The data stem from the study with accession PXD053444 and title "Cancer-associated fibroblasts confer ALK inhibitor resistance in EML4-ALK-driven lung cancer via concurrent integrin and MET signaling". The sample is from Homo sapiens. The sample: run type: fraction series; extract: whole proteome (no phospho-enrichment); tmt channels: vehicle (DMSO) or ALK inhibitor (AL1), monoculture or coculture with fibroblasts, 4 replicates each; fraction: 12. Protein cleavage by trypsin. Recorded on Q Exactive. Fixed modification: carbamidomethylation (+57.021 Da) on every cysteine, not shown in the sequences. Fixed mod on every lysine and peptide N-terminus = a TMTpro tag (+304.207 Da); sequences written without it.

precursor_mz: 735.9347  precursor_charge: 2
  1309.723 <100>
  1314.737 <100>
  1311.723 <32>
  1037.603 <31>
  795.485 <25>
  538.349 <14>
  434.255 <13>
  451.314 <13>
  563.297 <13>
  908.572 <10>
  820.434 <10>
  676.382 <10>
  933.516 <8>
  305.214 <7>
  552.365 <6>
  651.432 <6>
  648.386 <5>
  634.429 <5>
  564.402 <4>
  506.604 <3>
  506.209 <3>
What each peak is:
- 451.314: y1 +K
- 538.349: y2 +S
- 651.432: y3 +L
- 795.485: y5 +GS
- 908.572: y6 +I
- 1037.603: y7 +E
- 434.255: b1 +E
- 563.297: b2 +E
- 676.382: b3 +I
- 820.434: b5 +GS
- 933.516: b6 +L
- 648.386: a3
- 305.214: tag ion
Likeliest peptide: EEIGSLSK (confidence 0.99)
Mods: only the fixed ones; Error: -2.6 ppm; Explained intensity: 39%; Bond coverage: 6 of 7; Taxon: Homo sapiens; Stretches of unproven order: G4-S5